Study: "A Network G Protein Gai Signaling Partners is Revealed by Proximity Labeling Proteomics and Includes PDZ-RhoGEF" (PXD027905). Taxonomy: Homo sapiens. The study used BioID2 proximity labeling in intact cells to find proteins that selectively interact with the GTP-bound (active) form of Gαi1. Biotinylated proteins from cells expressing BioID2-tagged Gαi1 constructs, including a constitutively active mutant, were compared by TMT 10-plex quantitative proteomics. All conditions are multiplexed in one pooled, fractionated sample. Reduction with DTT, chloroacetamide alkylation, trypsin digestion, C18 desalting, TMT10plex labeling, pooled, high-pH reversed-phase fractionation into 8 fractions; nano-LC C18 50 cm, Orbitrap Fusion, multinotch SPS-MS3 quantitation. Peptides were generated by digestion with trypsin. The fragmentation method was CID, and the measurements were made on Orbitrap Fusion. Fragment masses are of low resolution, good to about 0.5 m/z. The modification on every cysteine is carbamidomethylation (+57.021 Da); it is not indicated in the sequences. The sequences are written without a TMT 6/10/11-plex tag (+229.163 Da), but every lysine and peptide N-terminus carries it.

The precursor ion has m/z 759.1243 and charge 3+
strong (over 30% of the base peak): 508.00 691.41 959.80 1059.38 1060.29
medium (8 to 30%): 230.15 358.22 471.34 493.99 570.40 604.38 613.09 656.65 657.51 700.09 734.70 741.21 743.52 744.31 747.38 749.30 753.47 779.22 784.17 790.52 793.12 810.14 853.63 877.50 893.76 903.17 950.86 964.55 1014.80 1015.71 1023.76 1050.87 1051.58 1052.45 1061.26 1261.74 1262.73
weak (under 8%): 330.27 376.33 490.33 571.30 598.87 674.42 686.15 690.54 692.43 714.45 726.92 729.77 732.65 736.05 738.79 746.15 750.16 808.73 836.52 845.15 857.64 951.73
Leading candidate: QLVSKPLSSSVSNNK [very high, 99%]
Modifications: only the fixed ones
Elemental formula: C91[13C]12H178N23[15N]3O30
Monoisotopic mass: 2274.3516 Da
Precursor mass error: -0.2 ppm
Taxon: Homo sapiens
Ion assignments: 330.27 [a1], 358.22 [b1], 376.33 [y1], 471.34 [b2], 490.33 [y2], 508.00 [b5²⁺], 570.40 [b3], 571.30 [b3+i], 604.38 [y3], 613.09 [b7²⁺], 656.65 [b8²⁺], 674.42 [y4-NH3], 691.41 [y4], 692.43 [y4+i], 700.09 [b9²⁺], 734.70 [b10-H2O²⁺], 743.52 [b10²⁺], 753.47 [p-H2O³⁺], 784.17 [b11-H2O²⁺], 790.52 [y5], 793.12 [b11²⁺], 810.14 [y11²⁺], 836.52 [b12²⁺], 853.63 [y12²⁺], 877.50 [y6], 893.76 [b13²⁺], 903.17 [y13²⁺], 950.86 [b14²⁺ or y14-H2O²⁺], 959.80 [y14²⁺], 964.55 [y7], 1014.80 [b5], 1015.71 [b5+i], 1051.58 [y8], 1052.45 [y8+i], 1261.74 [y10], 1262.73 [y10+i]